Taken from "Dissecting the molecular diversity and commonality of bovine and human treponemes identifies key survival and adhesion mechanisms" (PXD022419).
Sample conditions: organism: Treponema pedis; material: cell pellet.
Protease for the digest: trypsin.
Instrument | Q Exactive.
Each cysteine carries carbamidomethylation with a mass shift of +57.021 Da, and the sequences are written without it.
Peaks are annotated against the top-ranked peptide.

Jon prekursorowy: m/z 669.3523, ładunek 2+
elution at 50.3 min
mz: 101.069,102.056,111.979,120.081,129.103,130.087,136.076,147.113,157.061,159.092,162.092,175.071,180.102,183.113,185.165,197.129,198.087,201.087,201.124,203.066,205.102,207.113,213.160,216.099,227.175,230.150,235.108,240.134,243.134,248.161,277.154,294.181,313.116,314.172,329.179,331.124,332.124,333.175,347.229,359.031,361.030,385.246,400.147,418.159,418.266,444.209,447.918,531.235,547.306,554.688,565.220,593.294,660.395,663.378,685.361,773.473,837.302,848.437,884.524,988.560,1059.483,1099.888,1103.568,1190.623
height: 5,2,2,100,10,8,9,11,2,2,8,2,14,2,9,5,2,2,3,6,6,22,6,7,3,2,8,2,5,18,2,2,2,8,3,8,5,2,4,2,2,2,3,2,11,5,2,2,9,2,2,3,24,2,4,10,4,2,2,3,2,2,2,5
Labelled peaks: y1 +K = 147.113 | y2 +T = 248.161 | y3 +V = 347.229 | y4 +A = 418.266 | y5 +E = 547.306 | y6 +I = 660.395 | y7 +I = 773.473 | y9 +SQ = 988.560 | y11 +SD = 1190.623 | b2 +FS = 235.108 | b5 +DSQ = 565.220 | y1-H2O = 129.103 | y1-NH3 = 130.087 | y2-H2O = 230.150 | y8-NH3 = 884.524 | b3-H2O = 332.124 | a2 = 207.113 | internal SD-CO = 175.071 | internal VT-H2O = 183.113 | internal SQ-H2O = 198.087 | internal EA = 201.087 | internal VT = 201.124 | internal SD = 203.066 | internal SQ = 216.099 | internal II = 227.175 | internal IE = 243.134 | internal DSQ-H2O = 313.116 | internal IEA = 314.172 | internal SQI = 329.179 | internal DSQ = 331.124 | internal SDSQ = 418.159 | internal DSQI = 444.209 | immonium Q = 101.069 | immonium E = 102.056 | immonium F = 120.081
Peptide call: FSDSQIIEAVTK (prob. 0.99)
Formula: C59H96N14O21; Monoisotopic mass: 1336.6874 Da; Precursor mass error: +1.9 ppm; From protein: GntR family transcriptional regulator (TPE_0537, S5ZYB7); Residues: 105-116; Precursor neutral mass: 1336.690 Da